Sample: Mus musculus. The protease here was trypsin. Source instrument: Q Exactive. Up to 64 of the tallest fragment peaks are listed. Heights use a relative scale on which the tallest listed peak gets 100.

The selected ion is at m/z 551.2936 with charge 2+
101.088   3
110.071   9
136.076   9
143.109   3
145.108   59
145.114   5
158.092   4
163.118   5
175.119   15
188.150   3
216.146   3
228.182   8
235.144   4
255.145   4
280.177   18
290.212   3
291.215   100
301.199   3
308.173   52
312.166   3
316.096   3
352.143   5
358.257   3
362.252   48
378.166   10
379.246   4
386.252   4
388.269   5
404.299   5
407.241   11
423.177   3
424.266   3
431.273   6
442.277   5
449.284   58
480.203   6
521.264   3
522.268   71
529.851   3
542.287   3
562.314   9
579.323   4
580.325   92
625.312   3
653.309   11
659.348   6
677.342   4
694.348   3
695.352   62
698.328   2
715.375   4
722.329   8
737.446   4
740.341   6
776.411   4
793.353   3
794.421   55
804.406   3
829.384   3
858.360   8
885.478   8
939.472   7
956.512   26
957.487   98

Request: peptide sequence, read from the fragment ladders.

The precursor sits at m/z 551.2936 with charge 2+, so the neutral mass is 1100.573 Da.

The y-ion series, read from the C-terminus, with a start of 19.018 (water plus a proton):
y1 291.215: +272.197 = K(+144.10)
y2 362.252: +71.037 = A
y3 449.284: +87.032 = S
y4 580.325: +131.041 = M
y5 695.352: +115.027 = D
y6 794.421: +99.069 = V
Mass difference, last y ion to MH+: 307.16 = Y with the terminal +144.10

b-ion ladder, read starting at the N-terminus, from a single proton (1.007):
b1 308.173: +307.166 = Y with the terminal +144.10
b2 407.241: +99.068 = V
b3 522.268: +115.027 = D
b4 653.309: +131.041 = M
b5 740.341: +87.032 = S
Subtract the last b ion from the whole peptide (MH+, less water): 343.23 = a mass that would fit A + K(+144.10)

We match the spectrum to (+144.10)-YVDMSAK(+144.10), calculated mass 1100.578 Da.

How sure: 99%
Peak labels: y1 291.215, y4 580.325, b3 522.268, y5 695.352, intact tag 145.108, y3 449.284, y6 794.421, b1 308.173, y2 362.252, a1 280.177, b2 407.241, b4 653.309, imm(Y) 136.076, y4-H2O 562.314, b5-H2O 722.329, b5 740.341, y3-H2O 431.273, y5-H2O 677.342, a2 379.246, y6-H2O 776.411, precursor-H2O++ 542.287, a4 625.312